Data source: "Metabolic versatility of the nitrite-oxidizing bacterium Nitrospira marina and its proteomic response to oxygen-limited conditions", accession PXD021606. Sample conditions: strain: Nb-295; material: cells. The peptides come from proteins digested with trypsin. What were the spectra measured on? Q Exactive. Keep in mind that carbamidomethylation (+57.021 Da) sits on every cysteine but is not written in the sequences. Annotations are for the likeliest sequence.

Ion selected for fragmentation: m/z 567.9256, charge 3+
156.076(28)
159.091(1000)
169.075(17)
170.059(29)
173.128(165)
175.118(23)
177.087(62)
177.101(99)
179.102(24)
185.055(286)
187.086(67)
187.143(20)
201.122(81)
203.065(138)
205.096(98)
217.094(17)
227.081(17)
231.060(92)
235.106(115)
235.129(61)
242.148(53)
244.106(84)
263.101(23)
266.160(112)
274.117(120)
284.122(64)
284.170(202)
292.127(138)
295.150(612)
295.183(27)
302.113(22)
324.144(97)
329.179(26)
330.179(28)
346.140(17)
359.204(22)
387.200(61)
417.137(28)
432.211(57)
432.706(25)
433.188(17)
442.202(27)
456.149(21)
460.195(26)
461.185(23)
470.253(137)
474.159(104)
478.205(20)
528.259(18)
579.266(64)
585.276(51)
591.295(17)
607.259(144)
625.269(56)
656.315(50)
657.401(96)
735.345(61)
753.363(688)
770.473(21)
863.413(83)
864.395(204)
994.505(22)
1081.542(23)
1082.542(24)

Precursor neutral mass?
Taking the proton mass 1.00728 off the m/z and then multiplying by 3 gives 1700.755 Da.

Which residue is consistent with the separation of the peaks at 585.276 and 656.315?
The observed gap, 71.039, agrees with the residue mass of alanine (A), 71.037.

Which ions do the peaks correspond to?
y2 at 284.17 | y3 at 470.25 | y4 at 585.28 | y5 at 656.32 | y6 at 753.36 | y8 at 994.51 | y9 at 1081.54 | b2 at 231.06 | b3 at 417.14 | b4 at 474.16 | y2-H2O at 266.16 | y6-H2O at 735.35 | y7-H2O at 863.41 | y7-NH3 at 864.40 | y7-H2O++ at 432.21 | y7-NH3++ at 432.71 | b4-H2O at 456.15 | a2 at 203.07 | internal-SI-CO at 173.13 | internal-GF-CO at 177.10 | internal-SI at 201.12 | internal-GF at 205.10 | internal-FS-H2O at 217.09 | internal-FS at 235.11 | internal-IQ at 242.15 | internal-WG at 244.11 | internal-DW-CO at 274.12 | internal-PAD at 284.12 | internal-GFS at 292.13 | internal-DW at 302.11 | internal-WH at 324.14 | internal-SIQ at 329.18 | internal-WGFS at 478.21 | internal-PADWH at 607.26 | imm W at 159.09 | y9 M+1 at 1082.54

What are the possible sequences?
  DDWGFSIQPADWHK	99%

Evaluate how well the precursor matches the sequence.
Taking 567.9267 as the calculated m/z, the error equals -2.0 ppm.